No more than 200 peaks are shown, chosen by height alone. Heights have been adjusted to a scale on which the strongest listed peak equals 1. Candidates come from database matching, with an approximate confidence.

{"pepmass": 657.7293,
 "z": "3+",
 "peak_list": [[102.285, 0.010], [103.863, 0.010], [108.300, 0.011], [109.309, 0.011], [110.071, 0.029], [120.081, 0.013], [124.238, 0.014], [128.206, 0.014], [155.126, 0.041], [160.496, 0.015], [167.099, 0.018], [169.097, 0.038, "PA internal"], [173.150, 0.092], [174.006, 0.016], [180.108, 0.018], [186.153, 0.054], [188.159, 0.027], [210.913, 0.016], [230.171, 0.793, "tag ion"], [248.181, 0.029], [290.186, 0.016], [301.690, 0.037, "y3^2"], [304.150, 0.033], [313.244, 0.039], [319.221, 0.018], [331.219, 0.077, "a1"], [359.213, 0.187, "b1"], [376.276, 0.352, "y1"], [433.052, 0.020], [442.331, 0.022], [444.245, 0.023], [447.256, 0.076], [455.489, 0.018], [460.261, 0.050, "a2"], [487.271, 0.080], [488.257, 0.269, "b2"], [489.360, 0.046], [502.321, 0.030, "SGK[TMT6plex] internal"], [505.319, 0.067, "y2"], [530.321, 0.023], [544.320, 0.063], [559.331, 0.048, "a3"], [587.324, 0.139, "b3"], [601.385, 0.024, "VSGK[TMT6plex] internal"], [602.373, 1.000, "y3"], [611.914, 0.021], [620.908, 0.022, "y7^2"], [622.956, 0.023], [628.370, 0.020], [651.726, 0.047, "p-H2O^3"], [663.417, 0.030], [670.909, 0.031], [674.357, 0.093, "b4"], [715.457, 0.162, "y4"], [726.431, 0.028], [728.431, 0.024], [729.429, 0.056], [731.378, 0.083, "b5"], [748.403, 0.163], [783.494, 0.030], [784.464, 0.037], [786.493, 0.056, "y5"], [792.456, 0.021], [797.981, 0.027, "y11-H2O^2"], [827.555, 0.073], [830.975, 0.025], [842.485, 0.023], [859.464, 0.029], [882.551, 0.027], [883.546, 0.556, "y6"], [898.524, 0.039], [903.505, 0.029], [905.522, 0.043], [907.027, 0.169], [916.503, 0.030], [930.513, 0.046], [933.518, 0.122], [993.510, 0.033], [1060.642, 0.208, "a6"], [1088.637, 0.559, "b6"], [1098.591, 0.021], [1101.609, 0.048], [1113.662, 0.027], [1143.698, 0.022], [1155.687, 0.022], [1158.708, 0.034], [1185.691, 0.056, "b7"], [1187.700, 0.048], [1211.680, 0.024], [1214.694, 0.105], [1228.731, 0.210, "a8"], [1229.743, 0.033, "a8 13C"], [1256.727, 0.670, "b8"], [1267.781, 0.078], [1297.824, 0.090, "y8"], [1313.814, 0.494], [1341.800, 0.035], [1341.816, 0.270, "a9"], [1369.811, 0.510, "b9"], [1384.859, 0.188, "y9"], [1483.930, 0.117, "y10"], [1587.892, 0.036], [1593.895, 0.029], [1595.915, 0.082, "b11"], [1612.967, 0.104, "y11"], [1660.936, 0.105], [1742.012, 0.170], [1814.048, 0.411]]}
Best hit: [TMT6plex]-EEVSGK[TMT6plex]PALPEK[TMT6plex]
Reliability: firm, 99%
Mods: a TMT 6/10/11-plex tag on the N-terminus, a TMT 6/10/11-plex tag on K6 and a TMT 6/10/11-plex tag on K12
Formula: C80[13C]12H154N17[15N]3O26
Calculated mass: 1970.1657 Da
Mass error: +0.2 ppm
Bonds covered: 11 of 11
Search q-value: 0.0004
Measured neutral mass: 1970.166 Da

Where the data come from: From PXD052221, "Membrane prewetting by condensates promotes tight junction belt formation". Sampled organism(s): Canis lupus familiaris. Conditions of this sample: strain: MDCK-II. The protein sample was treated with trypsin for digestion. Acquired on Orbitrap Fusion Lumos.